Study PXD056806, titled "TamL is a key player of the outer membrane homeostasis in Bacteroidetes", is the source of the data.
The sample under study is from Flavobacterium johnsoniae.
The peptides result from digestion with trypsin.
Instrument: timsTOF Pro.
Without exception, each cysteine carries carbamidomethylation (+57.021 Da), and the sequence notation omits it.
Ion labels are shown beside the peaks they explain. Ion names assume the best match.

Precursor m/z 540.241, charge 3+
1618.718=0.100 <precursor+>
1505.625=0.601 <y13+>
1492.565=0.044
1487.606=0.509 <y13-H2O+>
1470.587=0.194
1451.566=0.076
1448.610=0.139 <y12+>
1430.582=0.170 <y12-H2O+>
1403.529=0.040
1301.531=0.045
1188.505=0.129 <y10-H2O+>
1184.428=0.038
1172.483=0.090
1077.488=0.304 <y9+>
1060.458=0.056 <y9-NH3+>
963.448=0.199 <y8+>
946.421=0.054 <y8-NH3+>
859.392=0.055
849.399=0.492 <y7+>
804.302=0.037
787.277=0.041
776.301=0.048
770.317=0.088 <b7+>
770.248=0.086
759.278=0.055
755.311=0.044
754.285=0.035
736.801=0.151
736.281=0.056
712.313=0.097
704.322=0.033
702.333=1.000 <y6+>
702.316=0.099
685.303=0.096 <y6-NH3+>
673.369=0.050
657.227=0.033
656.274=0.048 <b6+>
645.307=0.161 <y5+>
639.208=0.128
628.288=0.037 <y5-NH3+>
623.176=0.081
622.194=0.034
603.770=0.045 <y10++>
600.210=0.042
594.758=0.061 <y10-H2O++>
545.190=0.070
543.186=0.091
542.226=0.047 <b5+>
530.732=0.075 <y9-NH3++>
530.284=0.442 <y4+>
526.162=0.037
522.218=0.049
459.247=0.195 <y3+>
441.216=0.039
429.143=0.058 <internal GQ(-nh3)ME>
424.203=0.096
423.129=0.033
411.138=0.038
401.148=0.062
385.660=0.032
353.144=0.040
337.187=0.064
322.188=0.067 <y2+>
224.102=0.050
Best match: IGQ(-nh3)MENNFGDAHFR
Reliability: likely
Measured neutral mass: 1617.701 Da